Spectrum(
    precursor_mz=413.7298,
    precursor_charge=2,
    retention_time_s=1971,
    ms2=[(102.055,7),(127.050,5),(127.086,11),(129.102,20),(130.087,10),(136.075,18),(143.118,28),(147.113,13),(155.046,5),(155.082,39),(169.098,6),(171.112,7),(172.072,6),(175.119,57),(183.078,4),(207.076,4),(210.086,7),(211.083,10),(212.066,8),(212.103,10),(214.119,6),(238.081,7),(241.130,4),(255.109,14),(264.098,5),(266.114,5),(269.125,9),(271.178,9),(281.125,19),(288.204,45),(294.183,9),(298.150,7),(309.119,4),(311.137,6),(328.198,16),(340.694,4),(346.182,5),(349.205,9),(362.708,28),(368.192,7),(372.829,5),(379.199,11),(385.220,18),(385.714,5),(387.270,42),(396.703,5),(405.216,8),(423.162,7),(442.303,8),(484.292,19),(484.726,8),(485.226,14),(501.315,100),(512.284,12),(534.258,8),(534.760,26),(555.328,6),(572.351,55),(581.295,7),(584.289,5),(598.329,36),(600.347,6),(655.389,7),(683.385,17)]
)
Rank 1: GNT[-18.0106]ANVLR - 45%; GNT[-18.0106]ANVIR - 45%
Annotation (first sequence):
* 175.119 = y1
* 288.204 = y2
* 387.270 = y3
* 501.315 = y4
* 572.351 = y5
* 655.389 = y6
* 328.198 = y6++
* 385.220 = y7++
* 172.072 = b2
* 255.109 = b3
* 271.178 = y2-NH3
* 484.292 = y4-NH3
* 555.328 = y5-NH3
* 155.046 = b2-NH3
* 238.081 = b3-NH3
* 309.119 = b4-NH3
* 423.162 = b5-NH3
* 405.216 = precursor-NH3++
* 127.086 = internal T[-18.0106]A-CO
* 155.082 = internal T[-18.0106]A
* 214.119 = internal NV
* 269.125 = internal NT[-18.0106]A
* 368.192 = internal T[-18.0106]ANV

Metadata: The sample under study is from Saccharomyces cerevisiae. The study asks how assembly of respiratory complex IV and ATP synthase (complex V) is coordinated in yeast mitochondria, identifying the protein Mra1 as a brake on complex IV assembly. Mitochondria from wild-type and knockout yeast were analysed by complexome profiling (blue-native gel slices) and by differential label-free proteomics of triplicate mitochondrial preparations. Recorded for this sample: material: mitochondria. Digested with trypsin. Which instrument? Orbitrap Exploris 480.